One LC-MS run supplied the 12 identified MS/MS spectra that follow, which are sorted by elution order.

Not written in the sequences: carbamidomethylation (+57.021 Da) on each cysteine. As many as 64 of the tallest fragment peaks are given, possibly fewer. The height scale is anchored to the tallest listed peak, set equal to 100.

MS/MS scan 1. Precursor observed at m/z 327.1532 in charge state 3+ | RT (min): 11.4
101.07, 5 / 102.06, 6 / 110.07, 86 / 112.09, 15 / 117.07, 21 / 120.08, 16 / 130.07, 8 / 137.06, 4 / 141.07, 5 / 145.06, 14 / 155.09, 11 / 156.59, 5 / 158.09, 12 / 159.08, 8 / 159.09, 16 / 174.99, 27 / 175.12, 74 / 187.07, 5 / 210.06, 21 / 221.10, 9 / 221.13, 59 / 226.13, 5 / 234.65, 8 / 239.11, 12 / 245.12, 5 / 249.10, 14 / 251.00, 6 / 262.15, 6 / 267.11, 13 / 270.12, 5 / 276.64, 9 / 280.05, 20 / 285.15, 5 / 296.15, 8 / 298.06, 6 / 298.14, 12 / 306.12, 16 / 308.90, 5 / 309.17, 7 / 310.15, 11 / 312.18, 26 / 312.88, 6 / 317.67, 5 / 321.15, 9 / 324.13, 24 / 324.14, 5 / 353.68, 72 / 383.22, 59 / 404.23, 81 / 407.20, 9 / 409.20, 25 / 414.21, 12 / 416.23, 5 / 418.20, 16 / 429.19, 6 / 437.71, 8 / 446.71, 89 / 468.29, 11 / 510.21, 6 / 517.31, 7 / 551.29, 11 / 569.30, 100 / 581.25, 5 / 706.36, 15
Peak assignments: 102.06 Imm-E, 110.07 Imm-H, 112.09 Imm-R-NH3, 117.07 a2, 145.06 b2, 156.59 y2^2, 158.09 y1-NH3, 159.08 internal GE-CO, 159.09 Imm-W, 175.12 y1, 187.07 internal GE, 239.11 internal EH-CO, 249.10 internal EH-H2O, 267.11 internal EH, 276.64 y4-NH3^2, 285.15 y4^2, 296.15 internal HW-CO, 298.14 y7^3, 306.12 internal GEH-H2O, 312.18 y2, 321.15 parent-H2O^3, 324.13 internal GEH, 324.14 internal HW, 353.68 y5^2, 383.22 y3, 409.20 y6-H2O^2, 418.20 y6^2, 437.71 y7-H2O^2, 446.71 y7^2, 510.21 internal GEHW, 569.30 y4, 706.36 y5
Candidates:
1. SGEHWAHR	0.90
Molecular formula: C42H58N16O12; Theoretical neutral mass: 978.4420 Da; Error: -4.3 ppm; Organism: Homo sapiens; Neutral mass: 978.438 Da

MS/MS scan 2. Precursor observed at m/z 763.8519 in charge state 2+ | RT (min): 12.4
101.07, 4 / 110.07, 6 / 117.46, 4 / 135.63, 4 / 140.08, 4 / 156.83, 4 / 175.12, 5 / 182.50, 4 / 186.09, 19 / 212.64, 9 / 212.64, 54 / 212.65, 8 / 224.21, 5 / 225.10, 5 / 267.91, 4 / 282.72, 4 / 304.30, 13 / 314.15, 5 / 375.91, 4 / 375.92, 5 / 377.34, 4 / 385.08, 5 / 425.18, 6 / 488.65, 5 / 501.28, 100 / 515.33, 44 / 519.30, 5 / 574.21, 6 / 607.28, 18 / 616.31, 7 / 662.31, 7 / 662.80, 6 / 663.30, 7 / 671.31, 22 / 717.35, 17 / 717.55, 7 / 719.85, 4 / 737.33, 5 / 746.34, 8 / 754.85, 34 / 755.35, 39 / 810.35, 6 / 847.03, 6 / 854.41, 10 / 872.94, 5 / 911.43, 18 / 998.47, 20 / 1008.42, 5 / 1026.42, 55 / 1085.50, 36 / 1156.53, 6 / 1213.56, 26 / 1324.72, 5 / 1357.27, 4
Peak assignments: 101.07 Imm-Q, 110.07 Imm-H, 175.12 y1, 186.09 b2, 314.15 b3, 425.18 b5-NH3, 501.28 y5, 607.28 y13^2, 616.31 y6, 662.31 y14-H2O^2, 662.80 y14-NH3^2, 663.30 y14-NH3^2 13C, 671.31 y14^2, 717.35 y7, 754.85 parent-H2O^2, 755.35 parent-H2O^2 13C, 810.35 b9, 854.41 y8, 911.43 y9, 998.47 y10, 1008.42 b11-H2O, 1026.42 b11, 1085.50 y11, 1156.53 y12, 1213.56 y13
Candidates:
1. GQQGASSGHTDPAGTR	0.99
Molecular formula: C59H95N23O25; Theoretical neutral mass: 1525.6869 Da; Error: +1.5 ppm; Organism: Homo sapiens; Neutral mass: 1525.689 Da

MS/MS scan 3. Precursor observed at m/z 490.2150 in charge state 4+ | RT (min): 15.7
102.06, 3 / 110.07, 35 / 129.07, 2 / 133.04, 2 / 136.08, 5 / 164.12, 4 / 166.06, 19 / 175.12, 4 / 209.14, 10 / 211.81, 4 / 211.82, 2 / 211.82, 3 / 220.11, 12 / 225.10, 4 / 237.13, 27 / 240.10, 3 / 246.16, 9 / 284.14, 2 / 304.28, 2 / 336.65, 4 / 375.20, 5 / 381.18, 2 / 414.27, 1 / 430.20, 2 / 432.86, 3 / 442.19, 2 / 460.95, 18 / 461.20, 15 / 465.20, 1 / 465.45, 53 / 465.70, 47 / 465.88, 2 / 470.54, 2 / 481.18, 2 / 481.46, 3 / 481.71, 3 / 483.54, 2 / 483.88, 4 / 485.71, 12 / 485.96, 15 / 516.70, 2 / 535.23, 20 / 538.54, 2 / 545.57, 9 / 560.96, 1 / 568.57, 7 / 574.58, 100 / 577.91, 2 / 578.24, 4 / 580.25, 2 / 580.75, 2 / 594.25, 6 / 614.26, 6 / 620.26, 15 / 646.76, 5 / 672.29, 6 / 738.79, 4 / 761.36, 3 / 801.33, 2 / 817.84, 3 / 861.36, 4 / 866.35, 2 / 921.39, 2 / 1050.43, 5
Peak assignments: 102.06 Imm-E, 110.07 Imm-H, 133.04 Imm-C(cam), 136.08 Imm-Y, 175.12 y1, 209.14 a2, 225.10 internal HS, 237.13 b2, 246.16 y2, 336.65 y5^2, 375.20 y3, 430.20 internal SGER, 465.45 y15^4, 465.70 y15^4 13C, 481.18 y7^2, 483.54 y11^3, 485.71 parent-H2O^4, 485.96 parent-NH3^4, 516.70 y8^2, 535.23 y4, 545.57 y13^3, 574.58 y14^3, 620.26 y15^3, 646.76 y10^2, 672.29 y5, 801.33 y6, 817.84 y13^2, 861.36 y14^2
Candidates:
1. VHSGERPYACEHCEAR	0.99
Molecular formula: C79H120N28O27S2; Theoretical neutral mass: 1956.8319 Da; Error: -0.5 ppm; Organism: Homo sapiens; Neutral mass: 1956.831 Da

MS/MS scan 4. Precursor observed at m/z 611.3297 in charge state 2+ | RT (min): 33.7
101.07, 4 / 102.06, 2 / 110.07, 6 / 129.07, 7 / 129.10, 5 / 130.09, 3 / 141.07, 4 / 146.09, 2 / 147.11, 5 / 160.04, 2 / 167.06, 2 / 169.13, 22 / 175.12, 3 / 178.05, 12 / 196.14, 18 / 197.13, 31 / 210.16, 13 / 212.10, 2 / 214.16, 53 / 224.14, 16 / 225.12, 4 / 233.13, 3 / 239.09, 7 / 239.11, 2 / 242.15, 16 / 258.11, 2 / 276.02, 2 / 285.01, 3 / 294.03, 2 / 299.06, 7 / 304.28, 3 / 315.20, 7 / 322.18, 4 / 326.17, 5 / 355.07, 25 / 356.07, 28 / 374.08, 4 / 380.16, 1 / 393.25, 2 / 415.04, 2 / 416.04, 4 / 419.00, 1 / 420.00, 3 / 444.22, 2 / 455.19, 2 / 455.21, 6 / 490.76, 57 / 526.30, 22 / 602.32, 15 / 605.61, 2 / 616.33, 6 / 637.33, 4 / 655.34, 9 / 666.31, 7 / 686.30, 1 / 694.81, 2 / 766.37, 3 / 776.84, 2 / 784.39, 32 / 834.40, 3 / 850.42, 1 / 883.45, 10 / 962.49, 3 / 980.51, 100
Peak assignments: 101.07 a1, 102.06 Imm-E, 129.10 y1-H2O, 130.09 y1-NH3, 147.11 y1, 169.13 internal PV-CO, 197.13 internal PV, 212.10 internal PN, 214.16 a2, 224.14 b2-H2O, 225.12 b2-NH3, 242.15 b2, 315.20 y3, 322.18 b3-NH3, 326.17 internal PVE, 455.21 internal PVEE, 490.76 y9^2, 526.30 y5, 602.32 parent-H2O^2, 637.33 y6-H2O, 655.34 y6, 666.31 internal PVEEPN, 766.37 y7-H2O, 784.39 y7, 883.45 y8, 962.49 y9-H2O, 980.51 y9
Candidates:
1. QLPVEEPNPAK	0.99
Molecular formula: C54H88N14O18; Theoretical neutral mass: 1220.6401 Da; Error: +3.9 ppm; Organism: Homo sapiens; Neutral mass: 1220.645 Da

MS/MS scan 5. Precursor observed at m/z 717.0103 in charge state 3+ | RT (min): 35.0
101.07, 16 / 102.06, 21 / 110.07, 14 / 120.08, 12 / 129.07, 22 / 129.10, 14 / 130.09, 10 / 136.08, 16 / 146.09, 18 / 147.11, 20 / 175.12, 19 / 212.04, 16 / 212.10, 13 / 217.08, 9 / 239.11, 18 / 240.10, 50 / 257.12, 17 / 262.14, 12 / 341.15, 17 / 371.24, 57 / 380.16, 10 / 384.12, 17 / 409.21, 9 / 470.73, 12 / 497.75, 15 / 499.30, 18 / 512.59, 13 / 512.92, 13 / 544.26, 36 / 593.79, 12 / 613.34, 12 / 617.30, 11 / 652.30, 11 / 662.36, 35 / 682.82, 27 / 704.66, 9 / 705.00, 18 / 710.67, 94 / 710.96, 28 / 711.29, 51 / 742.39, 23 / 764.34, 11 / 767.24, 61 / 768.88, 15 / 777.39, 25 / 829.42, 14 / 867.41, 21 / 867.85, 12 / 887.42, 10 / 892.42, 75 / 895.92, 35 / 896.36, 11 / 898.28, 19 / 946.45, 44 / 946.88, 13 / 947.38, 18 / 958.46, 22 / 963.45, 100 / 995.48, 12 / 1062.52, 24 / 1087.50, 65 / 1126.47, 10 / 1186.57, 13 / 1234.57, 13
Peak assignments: 101.07 Imm-Q, 102.06 Imm-E, 136.08 Imm-Y, 175.12 y1, 371.24 y3, 470.73 b9-H2O^2, 499.30 y4, 544.26 b10^2, 593.79 b11^2, 613.34 b6, 652.30 y11-NH3^2, 662.36 y5, 742.39 b7, 777.39 y6, 829.42 b8, 892.42 y7, 958.46 b9, 963.45 y8, 1062.52 y9, 1087.50 b10, 1186.57 b11
Candidates:
1. LRASGQESEEVADDYQPVR	0.99
Molecular formula: C89H141N27O35; Theoretical neutral mass: 2148.0083 Da; Error: +0.3 ppm; Organism: Homo sapiens; Neutral mass: 2148.009 Da

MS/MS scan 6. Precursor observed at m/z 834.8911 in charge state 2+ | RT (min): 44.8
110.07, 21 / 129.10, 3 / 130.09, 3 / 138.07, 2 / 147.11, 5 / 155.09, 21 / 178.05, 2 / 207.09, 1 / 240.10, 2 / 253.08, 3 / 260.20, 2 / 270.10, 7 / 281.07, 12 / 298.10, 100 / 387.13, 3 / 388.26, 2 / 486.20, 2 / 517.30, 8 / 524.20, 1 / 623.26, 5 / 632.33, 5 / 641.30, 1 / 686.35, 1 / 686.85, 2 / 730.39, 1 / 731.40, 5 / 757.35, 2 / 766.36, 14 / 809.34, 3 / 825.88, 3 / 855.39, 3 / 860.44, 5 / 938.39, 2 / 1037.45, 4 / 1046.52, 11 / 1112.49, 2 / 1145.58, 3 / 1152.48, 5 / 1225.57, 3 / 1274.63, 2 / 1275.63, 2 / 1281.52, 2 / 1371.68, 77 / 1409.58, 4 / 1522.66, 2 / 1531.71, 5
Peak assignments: 110.07 Imm-H, 129.10 y1-H2O, 130.09 y1-NH3, 147.11 y1, 260.20 y2, 270.10 a2, 298.10 b2, 387.13 internal CPE, 388.26 y3, 486.20 internal CPEV, 517.30 y4, 524.20 b4, 623.26 b5, 632.33 y5, 641.30 internal PEVWE, 686.35 y11^2, 686.85 y11^2 13C, 731.40 y6, 757.35 y12-H2O^2, 766.36 y12^2, 809.34 b6, 825.88 parent-H2O^2, 860.44 y7, 938.39 b7, 1037.45 b8, 1046.52 y8, 1145.58 y9, 1152.48 b9, 1274.63 y10, 1275.63 y10 13C, 1281.52 b10, 1371.68 y11, 1409.58 b11, 1522.66 b12, 1531.71 y12
Candidates:
1. HCPEVWEVDEQIK	0.99
Molecular formula: C73H109N19O24S; Theoretical neutral mass: 1667.7614 Da; Error: +3.8 ppm; Organism: Homo sapiens; Neutral mass: 1667.768 Da

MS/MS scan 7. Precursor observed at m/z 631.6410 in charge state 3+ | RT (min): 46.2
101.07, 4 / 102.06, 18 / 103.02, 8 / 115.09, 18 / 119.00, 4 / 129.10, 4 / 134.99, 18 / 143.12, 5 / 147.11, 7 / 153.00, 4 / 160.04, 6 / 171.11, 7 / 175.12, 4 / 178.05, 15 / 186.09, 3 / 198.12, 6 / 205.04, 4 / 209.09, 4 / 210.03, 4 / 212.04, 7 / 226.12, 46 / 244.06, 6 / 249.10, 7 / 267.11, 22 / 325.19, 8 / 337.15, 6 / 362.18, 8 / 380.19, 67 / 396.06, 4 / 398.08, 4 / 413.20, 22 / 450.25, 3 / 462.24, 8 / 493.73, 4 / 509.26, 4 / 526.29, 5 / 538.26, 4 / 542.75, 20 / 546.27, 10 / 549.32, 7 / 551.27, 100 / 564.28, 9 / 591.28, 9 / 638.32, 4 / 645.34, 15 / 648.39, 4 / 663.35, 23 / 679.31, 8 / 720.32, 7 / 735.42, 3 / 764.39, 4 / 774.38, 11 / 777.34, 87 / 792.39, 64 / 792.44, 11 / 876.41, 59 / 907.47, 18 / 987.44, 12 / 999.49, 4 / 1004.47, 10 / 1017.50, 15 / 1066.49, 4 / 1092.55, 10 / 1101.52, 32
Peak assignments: 101.07 Imm-Q, 102.06 a1, 129.10 y1-H2O, 147.11 y1, 198.12 internal PQ-CO, 226.12 internal PQ, 249.10 b2-H2O, 267.11 b2, 325.19 internal PQV, 362.18 b3-H2O, 380.19 b3, 413.20 internal PSVE, 462.24 y3, 493.73 y8-H2O^2, 509.26 b9^2, 542.75 y9-NH3^2, 546.27 b5-H2O, 551.27 y9^2, 564.28 b5, 591.28 y4, 638.32 internal PSVEPQ, 645.34 b6-H2O, 663.35 b6, 720.32 y5, 764.39 a7, 774.38 b7-H2O, 777.34 y6, 792.39 b7, 876.41 y7, 987.44 y8-NH3, 999.49 b9-H2O, 1004.47 y8, 1017.50 b9, 1101.52 y9
Candidates:
1. EHIPSVEPQVGEEWEK	0.99
Molecular formula: C84H125N21O29; Theoretical neutral mass: 1891.8952 Da; Error: +3.1 ppm; Organism: Homo sapiens; Neutral mass: 1891.901 Da

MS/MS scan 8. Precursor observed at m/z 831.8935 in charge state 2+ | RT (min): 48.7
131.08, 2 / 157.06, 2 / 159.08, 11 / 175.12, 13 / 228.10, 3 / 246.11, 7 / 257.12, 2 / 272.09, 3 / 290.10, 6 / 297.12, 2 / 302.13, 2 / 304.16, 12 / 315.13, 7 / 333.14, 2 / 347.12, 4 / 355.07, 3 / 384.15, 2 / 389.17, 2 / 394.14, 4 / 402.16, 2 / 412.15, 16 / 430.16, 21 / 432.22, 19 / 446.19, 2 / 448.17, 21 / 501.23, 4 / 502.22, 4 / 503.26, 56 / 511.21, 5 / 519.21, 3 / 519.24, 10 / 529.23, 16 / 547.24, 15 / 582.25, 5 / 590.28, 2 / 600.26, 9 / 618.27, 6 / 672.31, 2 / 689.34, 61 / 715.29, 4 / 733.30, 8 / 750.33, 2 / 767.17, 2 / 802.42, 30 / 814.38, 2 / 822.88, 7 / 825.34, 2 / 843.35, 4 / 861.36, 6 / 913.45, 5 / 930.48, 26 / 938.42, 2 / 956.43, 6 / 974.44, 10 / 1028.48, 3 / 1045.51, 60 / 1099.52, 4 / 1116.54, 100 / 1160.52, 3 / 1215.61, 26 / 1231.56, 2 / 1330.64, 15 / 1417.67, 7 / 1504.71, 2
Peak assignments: 131.08 a2, 159.08 b2, 175.12 y1, 228.10 b3-H2O, 246.11 b3, 272.09 internal SSD-H2O, 290.10 internal SSD, 302.13 internal SDV, 304.16 y2, 315.13 b4-H2O, 333.14 b4, 347.12 internal GSSD, 389.17 internal SSDV, 430.16 b5-H2O, 432.22 y3, 448.17 b5, 503.26 y4, 519.24 a6, 529.23 b6-H2O, 547.24 b6, 590.28 a7, 600.26 b7-H2O, 618.27 b7, 672.31 y5-NH3, 689.34 y5, 715.29 b8-H2O, 733.30 b8, 802.42 y6, 822.88 parent-H2O^2, 843.35 b9-H2O, 861.36 b9, 913.45 y7-NH3, 930.48 y7, 956.43 b10-H2O, 974.44 b10, 1028.48 y8-NH3, 1045.51 y8, 1099.52 y9-NH3, 1116.54 y9, 1160.52 b11, 1215.61 y10, 1231.56 b12, 1330.64 y11, 1417.67 y12, 1504.71 y13
Candidates:
1. TGSSDVADQLWAQER	0.99
Molecular formula: C69H107N21O27; Theoretical neutral mass: 1661.7645 Da; Error: +4.8 ppm; Organism: Homo sapiens; Neutral mass: 1661.772 Da

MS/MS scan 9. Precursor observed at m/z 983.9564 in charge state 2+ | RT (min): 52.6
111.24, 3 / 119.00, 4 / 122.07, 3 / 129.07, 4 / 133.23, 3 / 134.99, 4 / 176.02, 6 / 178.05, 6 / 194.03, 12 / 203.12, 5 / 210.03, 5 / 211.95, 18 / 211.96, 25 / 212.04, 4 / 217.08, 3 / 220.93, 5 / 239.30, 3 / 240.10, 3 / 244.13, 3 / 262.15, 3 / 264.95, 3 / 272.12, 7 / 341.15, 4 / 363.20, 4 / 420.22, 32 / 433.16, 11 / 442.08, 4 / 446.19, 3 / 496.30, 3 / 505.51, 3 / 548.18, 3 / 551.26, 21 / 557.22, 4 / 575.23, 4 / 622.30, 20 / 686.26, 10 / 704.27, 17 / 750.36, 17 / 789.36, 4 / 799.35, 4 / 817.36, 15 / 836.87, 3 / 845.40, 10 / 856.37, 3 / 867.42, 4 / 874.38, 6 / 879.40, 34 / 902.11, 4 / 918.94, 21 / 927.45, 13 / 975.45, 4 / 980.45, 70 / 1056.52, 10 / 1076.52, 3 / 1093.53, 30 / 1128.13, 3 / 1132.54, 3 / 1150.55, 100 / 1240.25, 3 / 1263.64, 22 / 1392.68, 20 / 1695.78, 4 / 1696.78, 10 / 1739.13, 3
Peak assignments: 217.08 internal SE, 244.13 a3, 262.15 y2, 272.12 b3, 341.15 b4-H2O, 363.20 y3, 420.22 y4, 433.16 internal SSEE, 446.19 b5, 551.26 y5, 557.22 b6-H2O, 575.23 b6, 622.30 y6, 686.26 b7-H2O, 704.27 b7, 750.36 y7, 789.36 a8, 799.35 b8-H2O, 817.36 b8, 856.37 b9-H2O, 874.38 b9, 879.40 y8, 975.45 parent-NH3^2, 980.45 y9, 1093.53 y10, 1132.54 y11-H2O, 1150.55 y11, 1263.64 y12, 1392.68 y13, 1695.78 y16
Candidates:
1. DGVSSEELGLTEQAMGTSR	0.99
Molecular formula: C78H131N23O34S; Theoretical neutral mass: 1965.8949 Da; Error: +1.7 ppm; Organism: Homo sapiens; Neutral mass: 1965.898 Da

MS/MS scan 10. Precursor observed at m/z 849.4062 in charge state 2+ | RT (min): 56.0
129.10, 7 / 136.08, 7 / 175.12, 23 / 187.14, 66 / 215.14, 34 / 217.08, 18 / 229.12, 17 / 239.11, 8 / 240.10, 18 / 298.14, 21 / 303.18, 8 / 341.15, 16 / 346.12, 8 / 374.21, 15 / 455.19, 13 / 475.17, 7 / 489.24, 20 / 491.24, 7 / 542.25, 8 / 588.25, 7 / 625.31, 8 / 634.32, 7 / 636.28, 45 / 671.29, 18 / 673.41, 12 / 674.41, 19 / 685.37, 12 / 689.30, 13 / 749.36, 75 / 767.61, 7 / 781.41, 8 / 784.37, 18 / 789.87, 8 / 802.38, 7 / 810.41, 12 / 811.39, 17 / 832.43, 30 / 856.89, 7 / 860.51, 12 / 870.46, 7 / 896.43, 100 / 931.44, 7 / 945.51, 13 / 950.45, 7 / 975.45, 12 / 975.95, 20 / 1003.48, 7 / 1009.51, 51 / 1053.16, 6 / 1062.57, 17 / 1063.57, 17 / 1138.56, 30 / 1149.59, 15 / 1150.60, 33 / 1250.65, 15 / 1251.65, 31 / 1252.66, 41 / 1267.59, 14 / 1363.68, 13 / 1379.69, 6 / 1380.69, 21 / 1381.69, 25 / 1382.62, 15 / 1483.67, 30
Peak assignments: 175.12 y1, 187.14 a2, 215.14 b2, 217.08 internal TD, 303.18 y2, 346.12 internal TDE, 374.21 y3, 475.17 internal TDEE, 489.24 y4, 542.25 b5-H2O, 636.28 y5, 671.29 b6-H2O, 685.37 y6-CH4SO, 689.30 b6, 749.36 y6, 784.37 b7-H2O, 789.87 y13-H2O^2, 802.38 b7, 832.43 y7-CH4SO, 896.43 y7, 931.44 b8-H2O, 945.51 y8-CH4SO, 1009.51 y8, 1138.56 y9, 1267.59 y10, 1382.62 y11, 1483.67 y12
Candidates:
1. TLTDEELFLM(ox)DAQR	0.99
Molecular formula: C72H116N18O27S; Theoretical neutral mass: 1696.7978 Da; Error: +0.0 ppm; Organism: Homo sapiens; Neutral mass: 1696.798 Da

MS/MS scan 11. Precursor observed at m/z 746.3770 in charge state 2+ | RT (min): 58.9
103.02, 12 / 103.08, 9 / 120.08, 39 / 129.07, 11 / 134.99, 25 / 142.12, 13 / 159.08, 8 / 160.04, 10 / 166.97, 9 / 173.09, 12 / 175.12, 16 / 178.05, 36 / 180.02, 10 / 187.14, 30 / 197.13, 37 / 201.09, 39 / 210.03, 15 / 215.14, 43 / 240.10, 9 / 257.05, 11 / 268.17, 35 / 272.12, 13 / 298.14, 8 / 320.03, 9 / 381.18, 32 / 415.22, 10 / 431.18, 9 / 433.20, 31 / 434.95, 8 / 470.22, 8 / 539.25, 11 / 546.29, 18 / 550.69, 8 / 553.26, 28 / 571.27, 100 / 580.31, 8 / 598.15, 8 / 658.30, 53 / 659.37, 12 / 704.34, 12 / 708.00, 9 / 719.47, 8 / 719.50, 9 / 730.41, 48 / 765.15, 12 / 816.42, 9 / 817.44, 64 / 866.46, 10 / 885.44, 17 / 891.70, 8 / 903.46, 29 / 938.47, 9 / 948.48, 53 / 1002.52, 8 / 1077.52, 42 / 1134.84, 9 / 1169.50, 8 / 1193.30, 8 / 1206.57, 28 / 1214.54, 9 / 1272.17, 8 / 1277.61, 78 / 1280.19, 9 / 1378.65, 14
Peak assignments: 159.08 internal SA, 173.09 internal TA, 175.12 y1, 187.14 a2, 197.13 b2-H2O, 201.09 internal AE, 215.14 b2, 268.17 b3-H2O, 415.22 b4, 431.18 internal TAEE, 433.20 y3, 546.29 y4, 659.37 y5, 730.41 y6, 817.44 y7, 948.48 y8, 1077.52 y9, 1206.57 y10, 1277.61 y11, 1378.65 y12
Candidates:
1. ITAEEMSALIEER	0.99
Molecular formula: C62H106N16O24S; Theoretical neutral mass: 1490.7287 Da; Error: +7.2 ppm; Organism: Homo sapiens; Neutral mass: 1490.739 Da

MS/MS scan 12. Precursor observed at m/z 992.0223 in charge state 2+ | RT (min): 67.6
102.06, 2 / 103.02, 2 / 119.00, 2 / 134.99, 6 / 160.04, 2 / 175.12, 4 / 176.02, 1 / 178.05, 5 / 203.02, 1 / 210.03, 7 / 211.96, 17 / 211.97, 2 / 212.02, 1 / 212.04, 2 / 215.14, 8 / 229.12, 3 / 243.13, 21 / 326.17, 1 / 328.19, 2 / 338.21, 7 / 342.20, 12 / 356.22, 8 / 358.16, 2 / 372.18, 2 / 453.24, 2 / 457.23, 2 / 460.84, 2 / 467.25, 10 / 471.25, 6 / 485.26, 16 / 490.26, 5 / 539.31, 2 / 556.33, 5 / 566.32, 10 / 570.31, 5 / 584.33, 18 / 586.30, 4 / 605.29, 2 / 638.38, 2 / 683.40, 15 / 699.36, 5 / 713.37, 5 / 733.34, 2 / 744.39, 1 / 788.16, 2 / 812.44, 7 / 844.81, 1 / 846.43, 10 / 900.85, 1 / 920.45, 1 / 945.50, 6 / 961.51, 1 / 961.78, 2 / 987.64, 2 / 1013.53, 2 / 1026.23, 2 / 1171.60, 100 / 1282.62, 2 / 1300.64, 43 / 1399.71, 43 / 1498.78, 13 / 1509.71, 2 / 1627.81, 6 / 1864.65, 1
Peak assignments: 102.06 a1, 175.12 y1, 215.14 a2, 229.12 internal EV, 243.13 b2, 326.17 internal VEP, 328.19 internal EVV, 338.21 b3-H2O, 342.20 internal LEV, 356.22 b3, 457.23 internal EVVE, 467.25 b4-H2O, 485.26 b4, 490.26 y4, 556.33 a5, 566.32 b5-H2O, 584.33 b5, 586.30 y10^2, 605.29 y5, 683.40 b6, 733.34 y6, 812.44 b7, 846.43 y7, 945.50 y8, 1171.60 y10, 1282.62 y11-H2O, 1300.64 y11, 1399.71 y12, 1498.78 y13, 1627.81 y14
Candidates:
1. ELLEVVEPEVLQDSLDR	0.99
Molecular formula: C86H143N21O32; Theoretical neutral mass: 1982.0208 Da; Error: +4.7 ppm; Neutral mass: 1982.030 Da

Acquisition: Source species: Homo sapiens. Protease for the digest: trypsin. Acquired with HCD fragmentation.